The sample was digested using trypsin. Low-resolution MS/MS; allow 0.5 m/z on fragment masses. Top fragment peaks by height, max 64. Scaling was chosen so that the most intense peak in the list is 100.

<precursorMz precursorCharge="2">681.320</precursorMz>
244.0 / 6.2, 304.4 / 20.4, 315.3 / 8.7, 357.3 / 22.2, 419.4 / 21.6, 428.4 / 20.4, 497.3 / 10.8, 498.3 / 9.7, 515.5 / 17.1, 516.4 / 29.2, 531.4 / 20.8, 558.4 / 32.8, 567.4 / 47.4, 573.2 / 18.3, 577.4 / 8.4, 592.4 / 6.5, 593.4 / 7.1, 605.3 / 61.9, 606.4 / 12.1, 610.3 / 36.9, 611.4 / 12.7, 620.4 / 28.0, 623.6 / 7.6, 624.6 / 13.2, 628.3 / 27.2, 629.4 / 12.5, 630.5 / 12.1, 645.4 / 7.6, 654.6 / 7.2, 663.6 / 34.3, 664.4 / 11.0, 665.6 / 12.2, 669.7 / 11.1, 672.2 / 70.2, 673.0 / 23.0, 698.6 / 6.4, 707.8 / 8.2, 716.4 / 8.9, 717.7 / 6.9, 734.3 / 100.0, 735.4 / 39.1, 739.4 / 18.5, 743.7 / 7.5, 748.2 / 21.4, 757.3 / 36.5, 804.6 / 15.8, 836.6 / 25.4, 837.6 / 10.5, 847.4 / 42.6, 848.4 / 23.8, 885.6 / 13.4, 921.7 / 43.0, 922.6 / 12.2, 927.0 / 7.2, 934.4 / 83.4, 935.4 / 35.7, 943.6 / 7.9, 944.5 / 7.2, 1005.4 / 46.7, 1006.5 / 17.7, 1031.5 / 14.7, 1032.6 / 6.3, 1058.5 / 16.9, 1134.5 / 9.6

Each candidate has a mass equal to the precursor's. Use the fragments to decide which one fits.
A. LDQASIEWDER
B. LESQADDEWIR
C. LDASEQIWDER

Candidate A: LDQASIEWDER.

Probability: 99%
Matched peaks: y_3 419.4, y_4 605.3, y_5 734.3, y_6 847.4, y_7 934.4, y_8 1005.4, y_9²⁺ 567.4, b_3 357.3, b_6 628.3, b_7 757.3, b_8 943.6, b_9 1058.5, b_5-H2O 497.3, b_6-H2O 610.3, b_7-H2O 739.4, p-H2O²⁺ 672.2, y_4 13C 606.4, b_6-H2O 13C 611.4, b_6 13C 629.4, y_5 13C 735.4, y_6 13C 848.4, y_7 13C 935.4, y_8 13C 1006.5